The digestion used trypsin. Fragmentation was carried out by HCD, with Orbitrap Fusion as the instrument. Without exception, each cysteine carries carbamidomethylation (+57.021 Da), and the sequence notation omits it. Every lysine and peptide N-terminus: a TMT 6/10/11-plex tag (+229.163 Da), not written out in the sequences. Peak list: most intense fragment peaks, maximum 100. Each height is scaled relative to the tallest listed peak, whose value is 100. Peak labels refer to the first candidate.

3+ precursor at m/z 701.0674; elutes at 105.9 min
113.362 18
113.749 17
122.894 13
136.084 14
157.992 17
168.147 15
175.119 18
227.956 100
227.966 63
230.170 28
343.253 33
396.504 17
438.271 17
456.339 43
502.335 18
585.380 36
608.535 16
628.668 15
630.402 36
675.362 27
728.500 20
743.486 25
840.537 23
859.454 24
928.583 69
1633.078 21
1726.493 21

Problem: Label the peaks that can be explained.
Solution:
175.119 → y1 +R
502.335 → y4 +TIL
728.500 → y6 +LL
928.583 → y8 +AE
343.253 → b1 +L
456.339 → b2 +L
585.380 → b3 +E
859.454 → b5 +CN
230.170 → tag ion

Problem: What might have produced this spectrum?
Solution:
1) LLECNSQVAELLTILR: 99%

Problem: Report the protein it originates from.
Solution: Uracil phosphoribosyltransferase homolog (kri, M9PHI7), residues 64 to 79.

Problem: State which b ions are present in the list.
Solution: b1, b2, b3 and b5.

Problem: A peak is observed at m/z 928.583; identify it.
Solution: m/z 928.583 = y8; the last 8 residues (AELLTILR), charge 1+.

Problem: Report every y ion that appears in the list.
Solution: y1, y4, y6 and y8.